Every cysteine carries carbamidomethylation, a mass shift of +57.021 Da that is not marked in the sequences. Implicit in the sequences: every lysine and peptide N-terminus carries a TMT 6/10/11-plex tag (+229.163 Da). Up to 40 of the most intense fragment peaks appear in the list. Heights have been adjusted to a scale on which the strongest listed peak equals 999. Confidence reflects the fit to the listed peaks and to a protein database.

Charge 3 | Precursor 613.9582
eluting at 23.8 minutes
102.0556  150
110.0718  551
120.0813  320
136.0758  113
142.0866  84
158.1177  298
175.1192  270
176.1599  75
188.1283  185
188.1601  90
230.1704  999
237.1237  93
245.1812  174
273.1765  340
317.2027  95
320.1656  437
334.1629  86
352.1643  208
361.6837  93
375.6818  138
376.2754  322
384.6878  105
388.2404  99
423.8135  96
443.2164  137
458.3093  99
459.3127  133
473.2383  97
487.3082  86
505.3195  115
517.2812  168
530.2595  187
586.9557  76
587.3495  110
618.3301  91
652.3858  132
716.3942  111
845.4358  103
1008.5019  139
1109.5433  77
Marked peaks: [(175.1192, "y1 +R"), (458.3093, "y4 +AIV"), (587.3495, "y5 +E"), (716.3942, "y6 +E"), (845.4358, "y7 +E"), (1008.5019, "y8 +Y"), (1109.5433, "y9 +T"), (473.2383, "b2-CH4SO"), (530.2595, "b3-CH4SO"), (443.2164, "internal EEAI"), (102.0556, "imm E"), (110.0718, "imm H"), (136.0758, "imm Y"), (230.1704, "cleaved tag")]
First choice: M[Oxidation]CGHTYEEEAIVR - near certain, 99%
Modified residues: oxidation on M1 | Molecular formula: C74[13C]4H123N20[15N]O26S2 | Calculated mass: 1838.8494 Da | Precursor error: +1.8 ppm | Explained intensity: 43% | Backbone bonds with an ion: 7 of 12 | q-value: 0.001 | Source protein: E3 SUMO-protein ligase NSE2 (Nsmce2, Q91VT1) | Order not fixed by the main ion series: M1-H4, A10-V12

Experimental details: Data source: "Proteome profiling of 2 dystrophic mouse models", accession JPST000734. Sample organism: Mus musculus. Sample details: strain: C57BL/6 background; material: tibialis anterior muscle; health: mixed: healthy and Duchenne muscular dystrophy models; time: 16 weeks of age; multiplexed genotypes: wild type, mdx, mdx52 (3 mice each); fraction: IEF fraction 69. Digestion of the proteins employed trypsin. Instrument: Q Exactive, HCD.